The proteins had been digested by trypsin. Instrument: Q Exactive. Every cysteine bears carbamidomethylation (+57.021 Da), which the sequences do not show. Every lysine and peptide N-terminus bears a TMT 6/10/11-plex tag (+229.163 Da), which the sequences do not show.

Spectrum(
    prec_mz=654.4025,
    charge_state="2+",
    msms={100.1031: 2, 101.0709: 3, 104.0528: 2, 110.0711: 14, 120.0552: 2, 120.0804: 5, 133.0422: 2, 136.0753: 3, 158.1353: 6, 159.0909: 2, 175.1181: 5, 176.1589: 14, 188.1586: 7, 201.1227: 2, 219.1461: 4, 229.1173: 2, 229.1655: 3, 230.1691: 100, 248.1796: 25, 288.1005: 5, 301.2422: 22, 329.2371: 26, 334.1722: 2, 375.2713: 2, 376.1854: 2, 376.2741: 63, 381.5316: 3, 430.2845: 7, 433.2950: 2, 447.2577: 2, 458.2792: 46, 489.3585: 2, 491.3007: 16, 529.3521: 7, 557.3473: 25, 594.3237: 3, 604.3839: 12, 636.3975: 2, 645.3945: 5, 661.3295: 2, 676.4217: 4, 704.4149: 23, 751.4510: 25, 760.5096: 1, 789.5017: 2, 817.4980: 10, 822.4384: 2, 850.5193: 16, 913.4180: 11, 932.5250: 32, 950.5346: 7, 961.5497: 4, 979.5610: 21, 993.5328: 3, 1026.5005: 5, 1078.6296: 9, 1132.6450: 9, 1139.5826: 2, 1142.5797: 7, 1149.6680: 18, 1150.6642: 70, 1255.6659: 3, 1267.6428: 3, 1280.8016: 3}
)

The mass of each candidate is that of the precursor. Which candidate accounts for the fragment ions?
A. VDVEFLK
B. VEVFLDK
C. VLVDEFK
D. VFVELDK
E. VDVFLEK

VEVFLDK, listed as B. A count of matched b and y ions gives 5 for A, 12 for B, 4 for C, 8 for D and 4 for E.

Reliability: very high
Labelled peaks:
intact tag 230.1691
y1 376.2741
b2 458.2792
b6 932.5250
b1 329.2371
b3 557.3473
y4 751.4510
b4 704.4149
a1 301.2422
y6 979.5610
y5 850.5193
y2 491.3007
y3 604.3839
b5 817.4980
a2 430.2845
a3 529.3521
immonium F 120.0804
precursor-H2O++ 645.3945
y6-H2O 961.5497
a4 676.4217
internal-EV 229.1173
a5 789.5017
internal-EVF 376.1854
internal-EV-CO 201.1227